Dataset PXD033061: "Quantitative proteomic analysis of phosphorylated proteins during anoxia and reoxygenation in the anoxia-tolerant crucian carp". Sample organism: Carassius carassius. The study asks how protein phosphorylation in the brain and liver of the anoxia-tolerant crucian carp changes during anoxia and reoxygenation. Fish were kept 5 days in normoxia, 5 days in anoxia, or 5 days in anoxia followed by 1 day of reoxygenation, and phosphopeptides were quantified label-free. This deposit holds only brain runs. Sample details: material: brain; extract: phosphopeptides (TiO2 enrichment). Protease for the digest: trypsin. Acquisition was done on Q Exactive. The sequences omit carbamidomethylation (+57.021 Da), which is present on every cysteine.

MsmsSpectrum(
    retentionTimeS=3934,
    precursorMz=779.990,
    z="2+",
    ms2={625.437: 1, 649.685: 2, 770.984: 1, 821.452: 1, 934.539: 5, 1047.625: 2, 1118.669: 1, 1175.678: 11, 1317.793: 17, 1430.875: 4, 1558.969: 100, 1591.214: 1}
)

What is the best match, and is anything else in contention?
KLK(+14.02)GAILTTMLVTR 0.90

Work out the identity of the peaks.
625.437 is b6 | 770.984 is precursor-H2O 2+ | 821.452 is y7 | 934.539 is y8 | 1047.625 is y9 | 1118.669 is y10 | 1175.678 is y11 | 1317.793 is y12 | 1430.875 is y13 | 1558.969 is precursor